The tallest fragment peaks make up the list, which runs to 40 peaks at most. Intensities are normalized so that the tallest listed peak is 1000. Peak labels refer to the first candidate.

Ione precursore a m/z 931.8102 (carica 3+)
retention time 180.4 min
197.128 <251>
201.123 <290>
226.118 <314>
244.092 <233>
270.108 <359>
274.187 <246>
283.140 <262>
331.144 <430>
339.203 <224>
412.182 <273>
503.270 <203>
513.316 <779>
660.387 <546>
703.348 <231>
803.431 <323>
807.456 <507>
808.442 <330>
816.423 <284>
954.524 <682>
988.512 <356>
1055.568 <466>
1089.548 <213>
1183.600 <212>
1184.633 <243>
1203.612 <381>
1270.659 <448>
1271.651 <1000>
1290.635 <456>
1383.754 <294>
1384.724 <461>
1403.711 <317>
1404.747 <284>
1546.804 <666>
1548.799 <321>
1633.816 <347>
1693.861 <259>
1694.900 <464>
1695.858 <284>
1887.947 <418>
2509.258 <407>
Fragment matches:
513.316 → y_4
660.387 → y_5
807.456 → y_6
954.524 → y_7
1055.568 → y_8
1270.659 → y_10
1383.754 → y_11
1546.804 → y_12
1693.861 → y_13
1887.947 → y_15
2509.258 → y_21
283.140 → internal-PAN
339.203 → internal-PQI
412.182 → internal-PANE
Putative IDs:
* GVQPANEPIGHFYLSQTFFFPQIR: high
Modifications: none
Calculated monoisotopic mass: 2792.4075 Da
Precursor error: +0.5 ppm
Explained intensity: 41%
Neutral mass: 2792.409 Da
Order not fixed by the main ion series: G1-Q3, P4-I9, G10-H11, S15-Q16, P21-R24

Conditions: Sample organism: Schistosoma mansoni. Conditions of this sample: material: male head; time: adult, 45 days after mouse infection; sex: male. The digestion used trypsin.